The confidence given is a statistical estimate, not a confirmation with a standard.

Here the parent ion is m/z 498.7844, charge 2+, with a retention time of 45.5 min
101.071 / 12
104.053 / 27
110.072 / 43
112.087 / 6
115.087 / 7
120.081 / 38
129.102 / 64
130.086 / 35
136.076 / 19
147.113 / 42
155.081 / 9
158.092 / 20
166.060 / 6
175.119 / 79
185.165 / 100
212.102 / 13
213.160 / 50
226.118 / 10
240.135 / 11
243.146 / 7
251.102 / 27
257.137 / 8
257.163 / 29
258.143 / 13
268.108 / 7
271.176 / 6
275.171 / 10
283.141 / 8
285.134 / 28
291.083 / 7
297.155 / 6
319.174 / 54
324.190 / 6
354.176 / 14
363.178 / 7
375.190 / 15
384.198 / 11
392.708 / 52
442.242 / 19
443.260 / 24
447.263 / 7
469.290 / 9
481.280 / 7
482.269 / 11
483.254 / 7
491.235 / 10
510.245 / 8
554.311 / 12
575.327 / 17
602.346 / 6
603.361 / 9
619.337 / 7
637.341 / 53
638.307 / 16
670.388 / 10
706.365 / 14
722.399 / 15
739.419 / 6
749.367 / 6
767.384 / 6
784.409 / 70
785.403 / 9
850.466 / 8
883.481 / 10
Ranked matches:
  LVFHGPAQK | 0.99
Elemental formula: C47H73N13O11
Monoisotopic mass: 995.5553 Da
Error: -1.0 ppm
Cleavages seen: 6 of 8
Source protein: Broad substrate specificity ATP-binding cassette transporter ABCG2 (Abcg2, Q7TMS5)
Taxon: Mus musculus
Precursor neutral mass: 995.554 Da
Order not shown by the fragments: H4-G5, P6-A7
Peaks accounted for: 101.07 (imm. Q), 110.07 (imm. H), 120.08 (imm. F), 129.10 (y1-H2O), 130.09 (y1-NH3), 147.11 (y1), 155.08 (GP internal), 185.17 (a2), 213.16 (b2), 226.12 (GPA internal), 257.14 (FH-CO internal), 258.14 (y2-NH3), 275.17 (y2), 285.13 (FH internal), 297.16 (PAQ internal), 319.17 (y6²⁺), 354.18 (GPAQ internal), 363.18 (HGPA internal), 384.20 (y7-NH3²⁺), 392.71 (y7²⁺), 442.24 (y8²⁺), 443.26 (y4), 483.25 (y5-NH3), 554.31 (b5), 637.34 (y6), 722.40 (b7), 767.38 (y7-NH3), 784.41 (y7), 883.48 (y8)

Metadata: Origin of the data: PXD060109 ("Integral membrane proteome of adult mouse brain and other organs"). This sample is of Mus musculus origin. Sample details: genotype: wild type; material: kidney; extract: integral membrane fraction (carbonate-extracted); time: adult. Proteins were subjected to digestion with trypsin.